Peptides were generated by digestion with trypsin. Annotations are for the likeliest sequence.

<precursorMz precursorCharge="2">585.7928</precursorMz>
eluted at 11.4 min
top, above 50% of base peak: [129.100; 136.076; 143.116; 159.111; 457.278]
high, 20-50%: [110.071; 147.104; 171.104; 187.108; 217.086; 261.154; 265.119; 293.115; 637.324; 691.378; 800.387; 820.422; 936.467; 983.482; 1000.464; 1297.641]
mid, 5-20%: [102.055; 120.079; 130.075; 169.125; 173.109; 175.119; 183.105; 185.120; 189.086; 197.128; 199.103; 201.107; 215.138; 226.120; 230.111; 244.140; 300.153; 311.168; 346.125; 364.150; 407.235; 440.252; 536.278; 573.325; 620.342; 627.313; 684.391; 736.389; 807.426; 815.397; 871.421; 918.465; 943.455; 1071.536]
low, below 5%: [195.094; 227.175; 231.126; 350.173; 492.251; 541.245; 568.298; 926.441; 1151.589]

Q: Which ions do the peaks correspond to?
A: 407.235: y_3 +M[+15.9949]IK, 536.278: y_4 +E, 637.324: y_5 +T, 800.387: y_6 +Y, 871.421: y_7 +A, 1000.464: y_8 +E, 300.153: b_3 +AVE, 573.325: y_5-CH4SO, 736.389: y_6-CH4SO, 807.426: y_7-CH4SO, 936.467: y_8-CH4SO, 143.116: a_2, 364.150: internal-EAY, 102.055: immonium E, 136.076: immonium Y

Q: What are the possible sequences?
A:
1. AVEAYTEM[+15.9949]IK (prob. 0.90)
Probable co-eluting peptide: SEEIPEKQEQYTFK (3+), giving 346.125: b_3, 815.397: y_6, 943.455: y_7, 1297.641: y_10